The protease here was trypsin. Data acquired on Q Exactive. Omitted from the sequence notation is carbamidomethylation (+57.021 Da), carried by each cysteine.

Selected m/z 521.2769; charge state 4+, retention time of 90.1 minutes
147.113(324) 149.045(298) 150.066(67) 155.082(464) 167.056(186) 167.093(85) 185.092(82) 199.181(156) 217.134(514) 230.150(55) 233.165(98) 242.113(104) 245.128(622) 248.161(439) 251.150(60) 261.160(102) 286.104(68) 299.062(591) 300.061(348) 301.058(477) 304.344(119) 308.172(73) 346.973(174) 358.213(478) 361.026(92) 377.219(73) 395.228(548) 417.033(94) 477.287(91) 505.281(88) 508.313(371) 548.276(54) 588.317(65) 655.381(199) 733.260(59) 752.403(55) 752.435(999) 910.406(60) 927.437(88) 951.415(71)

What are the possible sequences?
GPSSEAMHLGHLIPFIFTK (99%)

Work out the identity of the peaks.
147.113 is y1, 248.161 is y2, 395.228 is y3, 508.313 is y4, 655.381 is y5, 752.435 is y6, 155.082 is b2, 242.113 is b3, 910.406 is b9, 230.150 is y2-H2O, 377.219 is y3-H2O, 185.092 is int(PS), 217.134 is int(PF-CO), 233.165 is int(FI-CO), 245.128 is int(PF), 251.150 is int(HL), 261.160 is int(FI), 308.172 is int(HLG), 358.213 is int(IPF), 505.281 is int(PFIF)

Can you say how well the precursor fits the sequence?
Against the calculated m/z of 521.2765, the error is +0.8 ppm.

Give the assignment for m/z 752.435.
The signal at m/z 752.435 corresponds to y6, namely the last 6 residues (PFIFTK), charge 1+.